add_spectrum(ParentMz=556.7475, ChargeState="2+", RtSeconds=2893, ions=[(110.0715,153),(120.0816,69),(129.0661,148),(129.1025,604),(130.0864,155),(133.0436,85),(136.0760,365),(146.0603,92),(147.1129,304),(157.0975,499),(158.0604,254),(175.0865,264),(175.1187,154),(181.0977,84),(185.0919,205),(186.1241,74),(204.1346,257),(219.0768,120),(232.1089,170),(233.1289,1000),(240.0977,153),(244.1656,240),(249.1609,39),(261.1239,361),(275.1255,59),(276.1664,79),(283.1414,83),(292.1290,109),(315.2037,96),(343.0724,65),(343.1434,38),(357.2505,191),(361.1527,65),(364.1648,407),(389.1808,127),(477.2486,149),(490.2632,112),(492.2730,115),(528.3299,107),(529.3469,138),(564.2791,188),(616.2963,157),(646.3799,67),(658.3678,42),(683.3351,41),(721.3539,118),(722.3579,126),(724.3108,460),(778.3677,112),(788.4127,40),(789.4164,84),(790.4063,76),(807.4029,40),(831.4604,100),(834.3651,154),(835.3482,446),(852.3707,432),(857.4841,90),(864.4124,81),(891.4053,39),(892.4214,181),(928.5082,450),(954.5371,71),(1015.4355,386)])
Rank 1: PYQC(+57.02)SLC(+57.02)GK (very strong, 99%)
Formula: C46H73N13O15S2; Monoisotopic mass: 1111.4791 Da; Error: +1.3 ppm; Backbone bonds with an ion: 8 of 8; Species: Homo sapiens; Observed mass: 1111.480 Da; Order not fixed by the main ion series: none
Assigned peaks:
| m/z | ion |
|---|---|
| 233.1289 | a(2) |
| 129.1025 | y(1)-H2O |
| 724.3108 | y(6) |
| 835.3482 | y(7)-NH3 |
| 852.3707 | y(7) |
| 364.1648 | y(3) |
| 1015.4355 | y(8) |
| 136.0760 | immonium Y |
| 261.1239 | b(2) |
| 147.1129 | y(1) |
| 204.1346 | y(2) |
| 564.2791 | y(5) |
| 130.0864 | y(1)-NH3 |
| 834.3651 | y(7)-H2O |
| 477.2486 | y(4) |
| 389.1808 | b(3) |
| 292.1290 | int. YQ |
| 133.0436 | immonium C(cam) |
| 186.1241 | y(2)-H2O |
| 361.1527 | int. C(+57.02)SL |
| 343.1434 | int. C(+57.02)SL-H2O |

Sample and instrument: Species sampled: Homo sapiens. Experimental condition: strain: HEK293T; material: cells; method: Q Exactive, data-dependent MS/MS. The protease used was trypsin. The technique used to fragment the peptides was HCD.